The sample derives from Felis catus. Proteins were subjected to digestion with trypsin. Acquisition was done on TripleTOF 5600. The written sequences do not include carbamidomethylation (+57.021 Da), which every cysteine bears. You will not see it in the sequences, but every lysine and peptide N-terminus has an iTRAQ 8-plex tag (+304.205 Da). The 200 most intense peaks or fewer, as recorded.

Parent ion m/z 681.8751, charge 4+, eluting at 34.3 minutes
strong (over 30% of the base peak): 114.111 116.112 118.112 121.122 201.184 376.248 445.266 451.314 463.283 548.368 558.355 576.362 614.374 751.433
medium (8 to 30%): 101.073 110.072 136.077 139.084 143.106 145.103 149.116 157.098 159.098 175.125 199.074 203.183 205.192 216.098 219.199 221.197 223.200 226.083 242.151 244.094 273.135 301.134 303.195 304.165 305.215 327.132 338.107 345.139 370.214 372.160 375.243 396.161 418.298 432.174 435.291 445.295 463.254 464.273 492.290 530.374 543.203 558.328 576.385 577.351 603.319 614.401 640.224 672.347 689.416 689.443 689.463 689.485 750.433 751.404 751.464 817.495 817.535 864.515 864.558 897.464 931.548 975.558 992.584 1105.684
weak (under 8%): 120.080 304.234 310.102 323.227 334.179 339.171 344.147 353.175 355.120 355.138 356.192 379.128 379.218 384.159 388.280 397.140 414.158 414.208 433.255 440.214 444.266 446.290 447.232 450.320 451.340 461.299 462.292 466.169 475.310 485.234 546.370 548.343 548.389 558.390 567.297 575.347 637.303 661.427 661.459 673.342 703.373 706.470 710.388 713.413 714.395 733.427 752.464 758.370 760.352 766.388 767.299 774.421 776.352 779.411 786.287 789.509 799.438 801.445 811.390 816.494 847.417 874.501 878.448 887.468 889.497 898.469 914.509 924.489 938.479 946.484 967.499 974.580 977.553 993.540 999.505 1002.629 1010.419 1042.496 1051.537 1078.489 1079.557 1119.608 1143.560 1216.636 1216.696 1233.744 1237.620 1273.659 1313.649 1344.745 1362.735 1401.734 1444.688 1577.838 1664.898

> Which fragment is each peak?
463.283 is b(2), 576.362 is b(3), 116.112 is reporter, 376.248 is b(1), 121.122 is reporter, 118.112 is reporter, 558.355 is b(3)-H2O, 445.266 is b(2)-H2O, 114.111 is reporter, 451.314 is y(1), 614.374 is y(2), 548.368 is a(3), 751.433 is y(3), 689.443 is b(4), 864.515 is y(4), 817.495 is b(5), 110.072 is immonium H, 435.291 is a(2), 216.098 is internal-TN, 931.548 is b(6), 975.558 is y(5)-NH3, 992.584 is y(5), 345.139 is internal-TNE, 492.290 is internal-LQIH, 897.464 is y(12)(2+), 136.077 is immonium Y, 414.208 is internal-IHY, 485.234 is internal-LQNE, 789.509 is a(5), 356.192 is internal-LQN, 1577.838 is y(10), 1216.696 is y(7)-NH3, 1664.898 is y(11), 733.427 is y(3)-H2O, 1344.745 is y(8)-H2O, 914.509 is b(6)-NH3, 1362.735 is y(8)

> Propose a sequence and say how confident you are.
ASLLQNESTNEQLQIHYK
Reliability: confident, 99%

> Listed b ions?
b1, b2, b3, b4, b5 and b6.